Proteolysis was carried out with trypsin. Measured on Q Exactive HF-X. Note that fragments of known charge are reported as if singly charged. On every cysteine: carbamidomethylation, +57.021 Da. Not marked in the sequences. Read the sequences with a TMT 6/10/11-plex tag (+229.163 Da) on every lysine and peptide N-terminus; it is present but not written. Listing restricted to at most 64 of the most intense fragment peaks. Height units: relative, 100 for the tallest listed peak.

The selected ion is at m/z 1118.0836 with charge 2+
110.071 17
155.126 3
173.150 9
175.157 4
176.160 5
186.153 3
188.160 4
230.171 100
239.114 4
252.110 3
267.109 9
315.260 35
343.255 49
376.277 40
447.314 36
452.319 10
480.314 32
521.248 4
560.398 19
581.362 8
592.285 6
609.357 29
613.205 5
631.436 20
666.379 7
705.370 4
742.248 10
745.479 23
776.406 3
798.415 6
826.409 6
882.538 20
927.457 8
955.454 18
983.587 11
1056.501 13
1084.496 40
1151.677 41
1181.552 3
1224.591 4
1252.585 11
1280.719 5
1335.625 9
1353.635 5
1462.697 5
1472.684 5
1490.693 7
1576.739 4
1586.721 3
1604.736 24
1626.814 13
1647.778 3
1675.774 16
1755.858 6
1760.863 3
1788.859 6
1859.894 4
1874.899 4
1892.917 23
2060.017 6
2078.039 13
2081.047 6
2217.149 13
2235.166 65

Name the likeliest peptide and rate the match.
IHEGCEEPATHNALAK (0.99)

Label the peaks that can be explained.
110.071	Imm-H
230.171	intact tag
239.114	int TH
252.110	int HN
267.109	int HE
315.260	a1+
343.255	b1+
376.277	y1+
447.314	y2+
452.319	a2+
480.314	b2+
521.248	int PATHN
560.398	y3+
581.362	a3+
592.285	int PATHNA
609.357	b3+
631.436	y4+
666.379	b4+
745.479	y5+
798.415	a5+
826.409	b5+
882.538	y6+
927.457	a6+
955.454	b6+
983.587	y7+
1056.501	a7+
1084.496	b7+
1151.677	y9+
1181.552	b8+
1224.591	a9+
1252.585	b9+
1280.719	y10+
1335.625	b10-H2O+
1353.635	b10+
1462.697	a11+
1472.684	b11-H2O+
1490.693	b11+
1576.739	a12+
1586.721	b12-H2O+
1604.736	b12+
1626.814	y13+
1647.778	a13+
1675.774	b13+
1755.858	y14+
1760.863	a14+
1788.859	b14+
1859.894	b15+
1874.899	y15-H2O+
1892.917	y15+
2235.166	parent+

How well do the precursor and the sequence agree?
Compared with the calculated m/z (1118.0832), the error amounts to +0.3 ppm.

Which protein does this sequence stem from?
Clathrin heavy chain 1 (CLTC, Q00610), residues 866 to 881.